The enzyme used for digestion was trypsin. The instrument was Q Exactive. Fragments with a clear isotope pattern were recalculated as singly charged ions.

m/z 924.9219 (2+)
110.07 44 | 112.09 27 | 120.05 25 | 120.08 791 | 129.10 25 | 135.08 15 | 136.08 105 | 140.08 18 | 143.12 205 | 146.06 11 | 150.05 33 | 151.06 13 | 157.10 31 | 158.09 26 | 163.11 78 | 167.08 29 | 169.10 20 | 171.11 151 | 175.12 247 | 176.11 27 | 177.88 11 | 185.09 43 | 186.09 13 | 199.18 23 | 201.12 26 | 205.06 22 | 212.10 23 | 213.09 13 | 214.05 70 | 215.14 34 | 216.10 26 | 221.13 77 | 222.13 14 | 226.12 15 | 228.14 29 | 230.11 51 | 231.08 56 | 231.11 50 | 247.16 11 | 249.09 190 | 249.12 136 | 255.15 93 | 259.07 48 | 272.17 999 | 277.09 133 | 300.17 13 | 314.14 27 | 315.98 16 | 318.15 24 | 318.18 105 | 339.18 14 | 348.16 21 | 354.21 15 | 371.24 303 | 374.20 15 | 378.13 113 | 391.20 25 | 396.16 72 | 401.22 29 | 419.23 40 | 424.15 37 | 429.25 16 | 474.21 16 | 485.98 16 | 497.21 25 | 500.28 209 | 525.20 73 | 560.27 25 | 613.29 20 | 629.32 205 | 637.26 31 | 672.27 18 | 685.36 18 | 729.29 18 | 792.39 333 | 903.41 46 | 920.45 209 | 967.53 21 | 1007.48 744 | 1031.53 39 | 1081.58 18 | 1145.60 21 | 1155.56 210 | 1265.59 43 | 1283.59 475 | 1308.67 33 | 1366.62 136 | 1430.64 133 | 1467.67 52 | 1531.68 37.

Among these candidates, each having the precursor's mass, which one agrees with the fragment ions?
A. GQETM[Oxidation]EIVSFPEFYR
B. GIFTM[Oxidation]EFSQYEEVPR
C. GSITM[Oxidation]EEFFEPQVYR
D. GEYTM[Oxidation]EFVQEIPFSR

B: GIFTM[Oxidation]EFSQYEEVPR. For the b and y ions, the match counts are 1 for A, 14 for B, 1 for C and 1 for D.

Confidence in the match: 90%
Marked peaks:
112.09	immonium R-NH3
120.08	immonium F
136.08	immonium Y
143.12	a2+
158.09	y1-NH3+
171.11	b2+
175.12	y1+
216.10	int. SQ
221.13	int. FT-CO
222.13	int. FT-CO isotope
231.08	int. TM[Oxidation]-H2O
231.11	int. FT-H2O
249.09	int. TM[Oxidation]
249.12	int. FT
255.15	y2-NH3+
259.07	int. M[Oxidation]E-H2O
272.17	y2+
277.09	int. M[Oxidation]E
318.18	b3+
354.21	y3-NH3+
371.24	y3+
378.13	int. TM[Oxidation]E
396.16	int. FTM[Oxidation]
401.22	b4-H2O+
419.23	b4+
424.15	int. M[Oxidation]EF
500.28	y4+
525.20	int. FTM[Oxidation]E
629.32	y5+
792.39	y6+
903.41	y7-NH3+
920.45	y7+
1007.48	y8+
1283.59	y10+
1366.62	y11-CH4SO+
1430.64	y11+
1467.67	y12-CH4SO+
1531.68	y12+